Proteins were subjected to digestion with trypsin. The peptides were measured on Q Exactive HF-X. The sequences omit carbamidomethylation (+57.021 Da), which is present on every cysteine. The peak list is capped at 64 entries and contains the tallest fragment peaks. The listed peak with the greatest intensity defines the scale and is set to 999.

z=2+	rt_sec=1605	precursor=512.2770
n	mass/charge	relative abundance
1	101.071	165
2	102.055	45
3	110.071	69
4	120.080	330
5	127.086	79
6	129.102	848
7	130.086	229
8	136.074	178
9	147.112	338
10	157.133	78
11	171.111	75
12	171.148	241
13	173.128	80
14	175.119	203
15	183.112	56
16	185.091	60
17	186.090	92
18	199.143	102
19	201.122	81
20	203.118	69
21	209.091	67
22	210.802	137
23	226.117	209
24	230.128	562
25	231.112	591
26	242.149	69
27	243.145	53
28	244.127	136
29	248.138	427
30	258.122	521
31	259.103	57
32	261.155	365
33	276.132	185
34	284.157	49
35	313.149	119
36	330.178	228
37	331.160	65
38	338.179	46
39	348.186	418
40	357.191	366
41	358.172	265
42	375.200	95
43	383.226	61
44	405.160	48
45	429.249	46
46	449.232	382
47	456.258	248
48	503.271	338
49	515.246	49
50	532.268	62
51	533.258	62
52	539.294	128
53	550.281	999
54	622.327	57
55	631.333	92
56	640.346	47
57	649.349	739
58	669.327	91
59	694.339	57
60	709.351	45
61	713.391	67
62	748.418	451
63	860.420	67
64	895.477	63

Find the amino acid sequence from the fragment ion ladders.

The neutral mass is 1022.539 Da for the 2+ precursor at m/z 512.2770.

Take water plus a proton (19.018) as the start and read the y series from the C-terminus:
y1 147.112: +128.094 = K
y2 261.155: +114.043 = N
y3 348.186: +87.031 = S
y4 449.232: +101.046 = T
y5 550.281: +101.049 = T
y6 649.349: +99.068 = V
y7 748.418: +99.069 = V
y8 895.477: +147.059 = F
Delta mass, final y ion to intact peptide (MH+): 128.07 = Q

Start at 1.007 (a proton) and follow the b series from the N-terminus:
b2 276.132: +275.125 = maybe F + Q, or K + M(+15.99); order not shown
b3 375.200: +99.068 = V

The peptide comes out as QFVVTTSNK, calculated mass 1022.540 Da.

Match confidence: confident, 99%
Identified fragments:
147.112  y1
261.155  y2
348.186  y3
449.232  y4
550.281  y5
649.349  y6
748.418  y7
895.477  y8
276.132  b2
375.200  b3
129.102  y1-H2O
130.086  y1-NH3
243.145  y2-H2O
244.127  y2-NH3
330.178  y3-H2O
331.160  y3-NH3
532.268  y5-H2O
533.258  y5-NH3
631.333  y6-H2O
258.122  b2-H2O
259.103  b2-NH3
357.191  b3-H2O
358.172  b3-NH3
456.258  b4-H2O
860.420  b8-NH3
101.071  a1
248.138  a2
503.271  parent-H2O++
171.148  int. VV-CO
173.128  int. VT-CO
183.112  int. VT-H2O
199.143  int. VV
201.122  int. VT
120.080  Imm-F